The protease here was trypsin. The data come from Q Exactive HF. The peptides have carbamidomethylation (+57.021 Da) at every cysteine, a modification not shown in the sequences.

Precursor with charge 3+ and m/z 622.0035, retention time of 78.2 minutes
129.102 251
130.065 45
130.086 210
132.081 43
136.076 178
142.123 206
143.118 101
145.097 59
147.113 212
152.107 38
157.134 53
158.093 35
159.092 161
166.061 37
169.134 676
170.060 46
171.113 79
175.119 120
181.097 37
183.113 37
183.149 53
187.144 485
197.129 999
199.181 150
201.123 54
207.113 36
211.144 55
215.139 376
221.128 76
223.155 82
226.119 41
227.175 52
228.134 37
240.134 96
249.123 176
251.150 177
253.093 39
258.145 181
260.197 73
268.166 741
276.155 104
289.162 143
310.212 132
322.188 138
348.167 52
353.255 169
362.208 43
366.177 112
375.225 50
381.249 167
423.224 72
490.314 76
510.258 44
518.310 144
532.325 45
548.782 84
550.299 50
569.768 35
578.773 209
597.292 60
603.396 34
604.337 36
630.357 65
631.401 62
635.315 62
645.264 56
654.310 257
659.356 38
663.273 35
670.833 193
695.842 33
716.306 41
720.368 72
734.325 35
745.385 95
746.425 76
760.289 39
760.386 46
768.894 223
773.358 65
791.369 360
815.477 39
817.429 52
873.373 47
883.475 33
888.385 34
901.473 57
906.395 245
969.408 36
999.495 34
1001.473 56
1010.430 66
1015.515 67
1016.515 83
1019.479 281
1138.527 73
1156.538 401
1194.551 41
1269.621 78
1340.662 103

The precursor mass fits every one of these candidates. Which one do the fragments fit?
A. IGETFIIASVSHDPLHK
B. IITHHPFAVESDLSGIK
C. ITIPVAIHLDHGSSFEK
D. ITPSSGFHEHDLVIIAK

C
Number of matched b and y ions: 3 for A, 4 for B, 18 for C and 2 for D.

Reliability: 99%
Identified fragments: {"129.102": "y1-H2O", "130.086": "y1-NH3", "143.118": "internal-VA-CO", "147.113": "y1", "171.113": "internal-VA", "183.149": "internal-IP-CO", "187.144": "a2", "197.129": "b2-H2O", "211.144": "internal-IP", "215.139": "b2", "223.155": "internal-IH-CO", "251.150": "internal-IH", "253.093": "internal-DH", "258.145": "y2-H2O", "268.166": "internal-PVA", "276.155": "y2", "310.212": "b3-H2O", "322.188": "internal-AIH", "366.177": "internal-HLD", "381.249": "internal-IPVA", "423.224": "y3", "510.258": "y4", "518.310": "internal-PVAIH", "569.768": "y10-H2O(2+)", "578.773": "y10(2+)", "597.292": "y5", "635.315": "y11(2+)", "654.310": "y6", "670.833": "y12(2+)", "720.368": "y13(2+)", "760.386": "y14-NH3(2+)", "768.894": "y14(2+)", "773.358": "y7-H2O", "791.369": "y7", "888.385": "y8-H2O", "906.395": "y8", "1001.473": "y9-H2O", "1019.479": "y9", "1138.527": "y10-H2O", "1156.538": "y10", "1269.621": "y11", "1340.662": "y12"}